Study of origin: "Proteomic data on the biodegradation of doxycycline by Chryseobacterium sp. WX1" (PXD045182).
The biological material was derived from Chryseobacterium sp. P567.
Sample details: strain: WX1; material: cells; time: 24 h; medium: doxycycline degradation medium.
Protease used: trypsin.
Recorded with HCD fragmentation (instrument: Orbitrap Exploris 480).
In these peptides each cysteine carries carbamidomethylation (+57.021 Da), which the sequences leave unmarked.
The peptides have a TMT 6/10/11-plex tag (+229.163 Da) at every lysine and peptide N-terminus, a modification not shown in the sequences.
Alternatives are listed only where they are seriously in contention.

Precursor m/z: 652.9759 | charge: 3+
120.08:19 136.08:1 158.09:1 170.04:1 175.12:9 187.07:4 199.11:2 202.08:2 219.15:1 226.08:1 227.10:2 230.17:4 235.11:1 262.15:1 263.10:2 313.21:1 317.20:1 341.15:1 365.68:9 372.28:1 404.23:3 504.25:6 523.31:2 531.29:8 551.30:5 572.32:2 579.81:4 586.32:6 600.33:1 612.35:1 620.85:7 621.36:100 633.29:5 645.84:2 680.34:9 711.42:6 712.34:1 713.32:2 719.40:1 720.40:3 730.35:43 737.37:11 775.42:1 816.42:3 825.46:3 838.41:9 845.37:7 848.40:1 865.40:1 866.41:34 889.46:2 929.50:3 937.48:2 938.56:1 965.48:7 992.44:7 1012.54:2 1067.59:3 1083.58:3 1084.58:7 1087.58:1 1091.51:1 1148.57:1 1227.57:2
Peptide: SSFEGEVFDPENQSR
Confidence: secure
Mods: only the fixed ones; Molecular formula: C81[13C]4H126N21[15N]O31; Calculated monoisotopic mass: 1955.9064 Da; Share of listed intensity explained: 54%; Bond coverage: 13 of 14; From protein: Hydrolase (EU348_21480, A0A411DTB7); Precursor neutral mass: 1955.906 Da; Specificity: one end was not made by the enzyme; Order not shown by the fragments: N12-Q13
Peak identities:
730.35: y_6
866.41: b_6
120.08: immonium F
737.37: b_5
175.12: y_1
680.34: b_4
365.68: y_6++
838.41: a_6
965.48: b_7
845.37: y_7
992.44: y_8
504.25: y_4
551.30: b_3
633.29: y_5
230.17: intact tag
187.07: internal EG
404.23: b_2
713.32: y_6-NH3
1227.57: b_9
523.31: a_3
199.11: internal PE-CO
937.48: a_7
263.10: internal FD
227.10: internal PE
341.15: internal PEN
262.15: y_2
1091.51: y_9
158.09: y_1-NH3
317.20: b_1
712.34: y_6-H2O
235.11: internal SF
848.40: b_6-H2O